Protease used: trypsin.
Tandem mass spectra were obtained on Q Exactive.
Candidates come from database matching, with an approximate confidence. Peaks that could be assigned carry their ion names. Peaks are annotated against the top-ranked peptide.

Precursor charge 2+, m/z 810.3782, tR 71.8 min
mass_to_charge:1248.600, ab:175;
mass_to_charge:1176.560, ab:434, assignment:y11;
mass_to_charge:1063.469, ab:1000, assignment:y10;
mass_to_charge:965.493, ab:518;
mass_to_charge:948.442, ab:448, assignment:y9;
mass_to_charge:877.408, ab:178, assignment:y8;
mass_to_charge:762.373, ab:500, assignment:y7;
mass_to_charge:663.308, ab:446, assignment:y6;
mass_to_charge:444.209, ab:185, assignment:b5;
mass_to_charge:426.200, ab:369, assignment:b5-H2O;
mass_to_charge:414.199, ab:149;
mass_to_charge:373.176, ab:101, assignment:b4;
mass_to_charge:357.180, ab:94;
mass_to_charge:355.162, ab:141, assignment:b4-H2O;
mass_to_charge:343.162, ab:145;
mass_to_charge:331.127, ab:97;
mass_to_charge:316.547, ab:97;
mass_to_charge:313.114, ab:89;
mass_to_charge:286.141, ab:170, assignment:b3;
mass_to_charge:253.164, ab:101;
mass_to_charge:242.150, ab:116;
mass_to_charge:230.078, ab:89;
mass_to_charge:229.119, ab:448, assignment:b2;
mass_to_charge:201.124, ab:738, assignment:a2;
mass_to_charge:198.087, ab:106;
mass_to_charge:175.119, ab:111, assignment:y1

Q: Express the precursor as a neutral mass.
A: 1618.742 Da, obtained as 2 × (m/z − 1.00728).

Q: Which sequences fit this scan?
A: DIGSAIDADVSSANER (99%)

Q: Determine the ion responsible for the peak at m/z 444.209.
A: The ion at m/z 444.209 is b5, corresponding to the first 5 residues (DIGSA), charge 1+.

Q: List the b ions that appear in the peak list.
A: b2, b3, b4 and b5.